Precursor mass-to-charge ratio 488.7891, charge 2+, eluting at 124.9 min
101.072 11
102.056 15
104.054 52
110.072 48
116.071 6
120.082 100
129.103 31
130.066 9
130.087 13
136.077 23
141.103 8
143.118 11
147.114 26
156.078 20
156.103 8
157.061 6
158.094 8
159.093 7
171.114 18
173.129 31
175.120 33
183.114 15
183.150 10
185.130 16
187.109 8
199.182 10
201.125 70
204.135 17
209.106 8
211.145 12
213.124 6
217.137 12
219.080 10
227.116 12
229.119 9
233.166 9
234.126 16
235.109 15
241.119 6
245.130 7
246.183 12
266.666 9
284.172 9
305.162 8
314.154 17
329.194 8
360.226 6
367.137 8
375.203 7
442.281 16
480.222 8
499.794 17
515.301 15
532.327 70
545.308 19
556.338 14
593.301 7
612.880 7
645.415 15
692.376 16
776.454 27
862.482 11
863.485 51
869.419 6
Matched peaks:
m/z 175.120: y1 +R
m/z 532.327: y4 +PLF
m/z 266.666: y4²⁺
m/z 645.415: y5 +L
m/z 776.454: y6 +M
m/z 863.485: y7 +S
m/z 201.125: b2 +IS
m/z 158.094: y1-NH3
m/z 305.162: y2-NH3
m/z 515.301: y4-NH3
m/z 183.114: b2-H2O
m/z 314.154: b3-H2O
m/z 173.129: a2
m/z 183.150: internal LP-CO
m/z 211.145: internal LP
m/z 219.080: internal SM
m/z 104.054: immonium M
m/z 120.082: immonium F
Possible sequences:
1. ISMLPLFR: 0.99
Mods: none; Precursor error: +6.2 ppm; From protein: LAA1-like C-terminal TPR repeats domain-containing protein (CAALFM_CR01080WA, Q5A881); Residues: 1852-1859; Precursor neutral mass: 975.564 Da; Stretches of unproven order: P5-F7

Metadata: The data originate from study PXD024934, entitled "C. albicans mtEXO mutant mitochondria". The sample was obtained from Candida albicans. Conditions of this sample: material: isolated mitochondria; extract: FASP trypsin digest. Proteins were subjected to digestion with trypsin. Instrument used: LTQ Orbitrap Elite. Fragmentation used: HCD.